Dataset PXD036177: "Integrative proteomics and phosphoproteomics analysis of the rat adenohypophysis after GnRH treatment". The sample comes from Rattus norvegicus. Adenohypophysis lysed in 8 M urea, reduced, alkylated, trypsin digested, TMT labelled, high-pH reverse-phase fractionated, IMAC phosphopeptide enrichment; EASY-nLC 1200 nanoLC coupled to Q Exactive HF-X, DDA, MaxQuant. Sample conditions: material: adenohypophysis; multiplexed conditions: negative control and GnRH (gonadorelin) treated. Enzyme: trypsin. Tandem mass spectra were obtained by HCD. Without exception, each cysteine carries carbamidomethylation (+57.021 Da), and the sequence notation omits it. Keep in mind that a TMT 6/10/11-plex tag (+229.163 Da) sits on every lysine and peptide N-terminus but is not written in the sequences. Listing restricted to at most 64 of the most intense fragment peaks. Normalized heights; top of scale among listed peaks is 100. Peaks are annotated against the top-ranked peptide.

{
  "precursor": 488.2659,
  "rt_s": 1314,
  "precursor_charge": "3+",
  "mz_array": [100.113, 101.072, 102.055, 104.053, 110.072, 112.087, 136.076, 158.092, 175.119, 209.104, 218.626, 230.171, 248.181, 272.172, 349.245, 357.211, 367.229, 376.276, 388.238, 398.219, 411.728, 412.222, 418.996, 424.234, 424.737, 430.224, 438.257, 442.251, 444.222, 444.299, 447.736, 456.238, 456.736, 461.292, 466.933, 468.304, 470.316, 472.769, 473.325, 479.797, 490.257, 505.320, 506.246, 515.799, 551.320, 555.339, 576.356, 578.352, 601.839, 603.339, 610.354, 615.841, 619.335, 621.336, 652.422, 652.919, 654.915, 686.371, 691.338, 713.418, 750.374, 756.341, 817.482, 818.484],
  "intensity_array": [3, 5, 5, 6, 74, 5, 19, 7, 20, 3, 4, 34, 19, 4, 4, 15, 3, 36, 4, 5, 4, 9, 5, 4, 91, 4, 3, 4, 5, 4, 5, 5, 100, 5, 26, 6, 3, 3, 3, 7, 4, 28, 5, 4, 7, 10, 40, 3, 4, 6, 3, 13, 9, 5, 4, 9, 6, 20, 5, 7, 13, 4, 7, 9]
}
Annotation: 376.276: y(1) +K, 505.320: y(2) +E, 576.356: y(3) +A, 713.418: y(4) +H, 357.211: y(4)++, 506.246: b(2) +M(ox)E, 619.335: b(3) +L, 750.374: b(4) +M, 444.222: b(5)++ +H, 442.251: b(2)-CH4SO, 555.339: b(3)-CH4SO, 686.371: b(4)-CH4SO, 466.933: p-CH4SO+++, 102.055: imm(E), 104.053: imm(M), 110.072: imm(H), 230.171: whole tag
Best match: M(ox)ELMHAEK
Match confidence: uncertain
Also possible: MELM(ox)HAEK [outside chance]
These differ only in where the modification sits.
Protein's organism: Rattus norvegicus